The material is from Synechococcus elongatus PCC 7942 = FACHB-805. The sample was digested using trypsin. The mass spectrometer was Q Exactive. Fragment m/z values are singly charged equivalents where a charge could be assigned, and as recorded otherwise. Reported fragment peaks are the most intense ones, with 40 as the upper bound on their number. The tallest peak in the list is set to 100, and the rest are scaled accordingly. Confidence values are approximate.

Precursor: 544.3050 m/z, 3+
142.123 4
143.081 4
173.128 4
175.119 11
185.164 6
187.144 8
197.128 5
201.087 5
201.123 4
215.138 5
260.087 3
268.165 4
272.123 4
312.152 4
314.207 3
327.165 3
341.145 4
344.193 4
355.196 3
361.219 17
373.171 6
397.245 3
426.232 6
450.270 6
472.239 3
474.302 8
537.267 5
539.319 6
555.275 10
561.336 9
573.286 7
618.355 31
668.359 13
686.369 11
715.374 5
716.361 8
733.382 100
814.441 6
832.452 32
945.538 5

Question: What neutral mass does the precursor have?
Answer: 1629.893 Da, where the mass equals 3 times (m/z − 1.00728).

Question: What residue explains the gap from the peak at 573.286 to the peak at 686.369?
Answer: The residue matching the gap of 113.083 is leucine or isoleucine (L/I), residue mass 113.084.

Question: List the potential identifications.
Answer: LTAAESLLVN[Deamidated]GSISVR, probability 99%

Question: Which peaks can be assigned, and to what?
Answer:
- internal AA, 143.081
- internal SL-CO, 173.128
- y1, 175.119
- a2, 187.144
- b2-H2O, 197.128
- internal AE, 201.087
- internal SL, 201.123
- b2, 215.138
- internal N[Deamidated]GS, 260.087
- b3-H2O, 268.165
- internal AAE, 272.123
- internal SLL, 314.207
- y3-NH3, 344.193
- y3, 361.219
- internal TAAE, 373.171
- y4, 474.302
- b6-H2O, 555.275
- y5, 561.336
- b6, 573.286
- y6, 618.355
- b7-H2O, 668.359
- b7, 686.369
- y7-H2O, 715.374
- y7-NH3, 716.361
- y7, 733.382
- y8-H2O, 814.441
- y8, 832.452
- y9, 945.538

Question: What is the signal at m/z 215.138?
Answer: The peak at m/z 215.138 comes from b2, that is, the first 2 residues (LT), charge 1+.